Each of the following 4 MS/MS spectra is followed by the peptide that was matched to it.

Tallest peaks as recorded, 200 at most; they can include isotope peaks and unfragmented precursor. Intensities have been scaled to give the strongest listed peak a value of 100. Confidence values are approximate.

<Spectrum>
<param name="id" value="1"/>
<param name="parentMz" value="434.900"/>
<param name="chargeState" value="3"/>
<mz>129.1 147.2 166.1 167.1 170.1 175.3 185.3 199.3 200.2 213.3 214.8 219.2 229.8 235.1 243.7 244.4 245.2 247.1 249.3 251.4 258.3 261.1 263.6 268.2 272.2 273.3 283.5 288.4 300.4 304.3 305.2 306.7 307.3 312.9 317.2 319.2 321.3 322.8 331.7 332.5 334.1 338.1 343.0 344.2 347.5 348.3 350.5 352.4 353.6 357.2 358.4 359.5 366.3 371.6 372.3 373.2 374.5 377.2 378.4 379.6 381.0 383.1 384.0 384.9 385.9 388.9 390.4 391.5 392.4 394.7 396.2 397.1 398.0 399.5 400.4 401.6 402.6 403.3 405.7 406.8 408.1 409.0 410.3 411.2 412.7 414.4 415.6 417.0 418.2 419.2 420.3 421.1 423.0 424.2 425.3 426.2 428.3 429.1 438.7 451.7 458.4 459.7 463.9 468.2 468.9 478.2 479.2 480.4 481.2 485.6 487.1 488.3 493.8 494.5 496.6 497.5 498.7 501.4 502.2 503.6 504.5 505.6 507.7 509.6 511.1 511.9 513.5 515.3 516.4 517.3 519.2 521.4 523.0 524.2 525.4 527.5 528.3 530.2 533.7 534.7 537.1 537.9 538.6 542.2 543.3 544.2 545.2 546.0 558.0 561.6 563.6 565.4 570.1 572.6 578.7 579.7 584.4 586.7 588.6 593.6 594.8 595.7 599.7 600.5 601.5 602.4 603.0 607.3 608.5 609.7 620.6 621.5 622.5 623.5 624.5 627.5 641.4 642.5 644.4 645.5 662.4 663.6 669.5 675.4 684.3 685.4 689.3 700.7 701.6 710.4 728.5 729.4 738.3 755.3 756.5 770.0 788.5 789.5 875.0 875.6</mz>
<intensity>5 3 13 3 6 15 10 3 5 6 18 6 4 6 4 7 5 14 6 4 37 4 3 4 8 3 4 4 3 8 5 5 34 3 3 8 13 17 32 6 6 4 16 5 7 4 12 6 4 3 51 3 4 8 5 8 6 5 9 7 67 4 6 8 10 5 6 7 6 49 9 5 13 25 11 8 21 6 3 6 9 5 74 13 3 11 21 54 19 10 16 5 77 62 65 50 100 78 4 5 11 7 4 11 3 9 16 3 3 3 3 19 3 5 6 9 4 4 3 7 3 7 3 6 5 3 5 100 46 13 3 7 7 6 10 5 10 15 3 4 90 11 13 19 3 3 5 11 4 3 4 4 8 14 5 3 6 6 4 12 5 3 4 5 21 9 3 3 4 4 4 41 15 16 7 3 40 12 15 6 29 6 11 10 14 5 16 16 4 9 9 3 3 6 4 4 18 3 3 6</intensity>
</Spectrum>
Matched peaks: y4 (428.3); y5 +S (515.3); y5^2 (258.3); y6 +F (662.4); y6^2 (331.7); y10^2 (546.0); b2 +VL (213.3); b6 (641.4); b6^2 (321.3); b7 +F (788.5); b7^2 (394.7); a2 (185.3); y5 isotope (516.4); b6 isotope (642.5); y6 isotope (663.6); b7 isotope (789.5)
Candidates, best first:
#1 VLHSGFFSPSPK: secure, 99%
Matched intensity: 20% | Order taken from the database: V1-L2, H3-F6, P9-K12

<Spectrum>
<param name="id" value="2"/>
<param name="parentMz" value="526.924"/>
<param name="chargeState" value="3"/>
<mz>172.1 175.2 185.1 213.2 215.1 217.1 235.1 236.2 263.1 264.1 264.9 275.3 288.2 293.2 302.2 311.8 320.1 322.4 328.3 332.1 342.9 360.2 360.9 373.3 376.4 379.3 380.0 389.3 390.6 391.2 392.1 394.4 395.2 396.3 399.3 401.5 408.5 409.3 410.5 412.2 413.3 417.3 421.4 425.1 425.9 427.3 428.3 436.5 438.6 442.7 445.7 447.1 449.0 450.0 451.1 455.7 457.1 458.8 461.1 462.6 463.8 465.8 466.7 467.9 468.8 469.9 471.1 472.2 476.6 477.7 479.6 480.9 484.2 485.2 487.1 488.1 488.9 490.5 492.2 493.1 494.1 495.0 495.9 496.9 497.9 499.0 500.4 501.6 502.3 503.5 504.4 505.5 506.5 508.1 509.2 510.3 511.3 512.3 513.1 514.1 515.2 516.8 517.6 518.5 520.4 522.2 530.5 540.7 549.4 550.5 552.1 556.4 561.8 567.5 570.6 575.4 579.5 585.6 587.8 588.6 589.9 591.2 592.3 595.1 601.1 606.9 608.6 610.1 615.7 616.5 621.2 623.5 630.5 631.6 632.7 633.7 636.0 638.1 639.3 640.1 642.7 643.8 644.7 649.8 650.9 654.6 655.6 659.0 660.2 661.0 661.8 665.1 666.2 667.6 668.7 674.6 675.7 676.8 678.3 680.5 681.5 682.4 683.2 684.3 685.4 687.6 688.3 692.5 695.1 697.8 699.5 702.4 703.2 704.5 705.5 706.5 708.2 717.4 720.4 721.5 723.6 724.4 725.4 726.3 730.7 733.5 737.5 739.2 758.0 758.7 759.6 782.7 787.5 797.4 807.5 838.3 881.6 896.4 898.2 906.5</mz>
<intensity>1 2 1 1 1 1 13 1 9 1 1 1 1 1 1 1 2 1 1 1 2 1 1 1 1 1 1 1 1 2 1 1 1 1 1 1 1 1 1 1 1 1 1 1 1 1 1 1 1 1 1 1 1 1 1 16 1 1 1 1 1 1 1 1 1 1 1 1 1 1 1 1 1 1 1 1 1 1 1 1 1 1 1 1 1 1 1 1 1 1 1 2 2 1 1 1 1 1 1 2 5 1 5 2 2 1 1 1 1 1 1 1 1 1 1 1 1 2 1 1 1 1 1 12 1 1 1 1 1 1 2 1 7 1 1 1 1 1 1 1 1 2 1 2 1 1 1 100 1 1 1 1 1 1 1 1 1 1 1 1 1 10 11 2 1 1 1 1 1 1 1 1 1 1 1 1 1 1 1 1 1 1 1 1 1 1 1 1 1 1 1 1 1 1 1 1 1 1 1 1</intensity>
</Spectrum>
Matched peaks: y6^2 (342.9); y11^2 (630.5); y12^2 +G (659.0); b2 +DF (263.1); b6 (683.2); a2 (235.1); y10^2 or b11^2 (595.1)
Candidates, best first:
#1 DFGAEYVIVGHSER: secure, 99%
Matched intensity: 47% | Order taken from the database: D1-F2, A4-Y6, V7-I8, V9-R14

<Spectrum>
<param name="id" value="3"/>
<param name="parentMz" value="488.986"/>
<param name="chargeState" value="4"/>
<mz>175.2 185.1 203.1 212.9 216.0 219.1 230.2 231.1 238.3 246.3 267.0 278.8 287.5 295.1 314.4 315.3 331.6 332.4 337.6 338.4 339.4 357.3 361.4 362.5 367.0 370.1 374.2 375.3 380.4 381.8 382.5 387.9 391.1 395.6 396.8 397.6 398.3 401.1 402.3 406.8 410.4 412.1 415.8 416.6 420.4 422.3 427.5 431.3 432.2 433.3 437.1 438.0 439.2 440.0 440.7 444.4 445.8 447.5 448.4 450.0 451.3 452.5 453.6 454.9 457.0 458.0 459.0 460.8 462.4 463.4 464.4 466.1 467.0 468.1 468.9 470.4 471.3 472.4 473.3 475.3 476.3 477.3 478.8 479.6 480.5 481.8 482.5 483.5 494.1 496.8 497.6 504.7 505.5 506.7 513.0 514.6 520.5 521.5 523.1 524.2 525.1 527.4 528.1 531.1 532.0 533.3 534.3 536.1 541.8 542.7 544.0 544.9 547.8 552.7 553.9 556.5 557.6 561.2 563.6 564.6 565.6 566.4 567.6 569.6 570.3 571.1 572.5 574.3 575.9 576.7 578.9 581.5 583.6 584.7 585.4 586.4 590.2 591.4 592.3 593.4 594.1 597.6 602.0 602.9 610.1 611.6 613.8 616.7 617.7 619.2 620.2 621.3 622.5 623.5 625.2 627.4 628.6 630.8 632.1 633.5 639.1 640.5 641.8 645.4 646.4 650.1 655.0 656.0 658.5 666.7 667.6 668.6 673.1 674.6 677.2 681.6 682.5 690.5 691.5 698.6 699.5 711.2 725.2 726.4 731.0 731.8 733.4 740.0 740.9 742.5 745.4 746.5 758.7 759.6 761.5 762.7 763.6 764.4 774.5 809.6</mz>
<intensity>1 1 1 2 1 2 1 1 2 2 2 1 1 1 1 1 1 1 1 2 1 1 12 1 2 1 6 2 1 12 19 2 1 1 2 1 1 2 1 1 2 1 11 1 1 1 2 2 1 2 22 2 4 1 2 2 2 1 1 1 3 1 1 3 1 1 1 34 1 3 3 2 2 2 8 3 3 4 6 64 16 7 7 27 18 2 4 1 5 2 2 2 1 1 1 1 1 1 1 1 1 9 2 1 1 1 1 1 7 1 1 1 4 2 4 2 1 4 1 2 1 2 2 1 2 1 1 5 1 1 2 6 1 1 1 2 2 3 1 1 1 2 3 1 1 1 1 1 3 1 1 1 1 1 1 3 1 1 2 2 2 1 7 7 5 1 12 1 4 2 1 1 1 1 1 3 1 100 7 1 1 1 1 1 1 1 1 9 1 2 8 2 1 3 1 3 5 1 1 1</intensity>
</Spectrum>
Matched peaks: y2 +AR (246.3); y3 +Q (374.2); y4 +T (475.3); y5 +V (574.3); y6 +A (645.4); b4 (561.2); b10^2 (655.0); b10^3 (437.1); b11^2 +A (690.5); b11^3 (460.8); b12^2 +V (740.0); b13^3 +T (527.4); y3 isotope (375.3); y4 isotope (476.3)
Candidates, best first:
#1 YMEHEKETLM(ox)AVTQAR: probable, 85%
#2 YM(ox)EHEKETLMAVTQAR: outside chance, 10%
The doubt is over which residue is modified.
Matched intensity: 41% | Order taken from the database: Y1-H4, E5-M10, A15-R16

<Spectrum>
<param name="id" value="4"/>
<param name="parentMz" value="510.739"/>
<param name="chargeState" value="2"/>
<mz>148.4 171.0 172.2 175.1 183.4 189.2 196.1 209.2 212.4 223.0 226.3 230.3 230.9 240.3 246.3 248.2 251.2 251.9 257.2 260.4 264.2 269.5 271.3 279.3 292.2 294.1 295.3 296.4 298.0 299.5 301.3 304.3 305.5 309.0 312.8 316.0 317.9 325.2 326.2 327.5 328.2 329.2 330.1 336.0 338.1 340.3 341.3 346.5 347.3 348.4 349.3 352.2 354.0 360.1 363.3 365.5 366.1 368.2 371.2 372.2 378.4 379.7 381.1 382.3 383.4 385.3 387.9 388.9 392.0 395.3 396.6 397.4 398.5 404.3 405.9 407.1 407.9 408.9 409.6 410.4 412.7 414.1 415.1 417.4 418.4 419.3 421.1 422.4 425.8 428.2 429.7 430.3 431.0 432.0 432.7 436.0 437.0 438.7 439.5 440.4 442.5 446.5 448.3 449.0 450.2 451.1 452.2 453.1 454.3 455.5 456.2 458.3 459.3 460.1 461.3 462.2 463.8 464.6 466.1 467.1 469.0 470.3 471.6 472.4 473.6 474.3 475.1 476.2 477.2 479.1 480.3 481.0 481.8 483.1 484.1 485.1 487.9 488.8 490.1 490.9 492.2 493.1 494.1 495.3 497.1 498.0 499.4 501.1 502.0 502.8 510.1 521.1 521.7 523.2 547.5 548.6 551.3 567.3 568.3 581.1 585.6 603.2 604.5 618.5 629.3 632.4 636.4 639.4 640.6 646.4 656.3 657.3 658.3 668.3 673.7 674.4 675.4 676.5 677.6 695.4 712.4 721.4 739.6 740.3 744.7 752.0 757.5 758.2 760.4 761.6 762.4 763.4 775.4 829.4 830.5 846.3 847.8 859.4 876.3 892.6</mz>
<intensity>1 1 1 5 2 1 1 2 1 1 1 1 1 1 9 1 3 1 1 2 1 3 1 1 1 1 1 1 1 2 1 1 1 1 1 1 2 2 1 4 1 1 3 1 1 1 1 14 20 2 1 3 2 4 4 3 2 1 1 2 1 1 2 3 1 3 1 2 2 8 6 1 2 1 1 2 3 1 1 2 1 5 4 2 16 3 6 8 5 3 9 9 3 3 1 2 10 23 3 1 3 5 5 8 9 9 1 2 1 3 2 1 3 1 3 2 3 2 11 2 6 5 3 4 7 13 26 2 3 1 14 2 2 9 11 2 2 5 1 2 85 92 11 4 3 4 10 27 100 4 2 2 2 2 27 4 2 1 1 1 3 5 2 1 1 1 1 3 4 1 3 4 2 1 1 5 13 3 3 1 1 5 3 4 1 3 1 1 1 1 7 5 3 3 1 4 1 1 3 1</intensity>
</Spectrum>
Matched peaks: y1 +R (175.1); y2 +A (246.3); y3 +T (347.3); y4 +A (418.4); y6 +QE (675.4); y8^2 +NS (438.7); b5 (474.3); b7 +EA (674.4); b8 +T (775.4); b5-H2O (456.2); b7-H2O (656.3); b9-NH3 (829.4); parent-H2O^2 (502.0); y4 isotope (419.3); y6 isotope (676.5); b9-NH3 isotope (830.5)
Candidates, best first:
#1 GSNSQEATAR: secure, 99%
Matched intensity: 23% | Order taken from the database: G1-S2, N3-S4

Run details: Species in the dataset: Bathymodiolus thermophilus and Bathymodiolus azoricus. Protein cleavage by trypsin. Fragment tolerance: 0.5 m/z.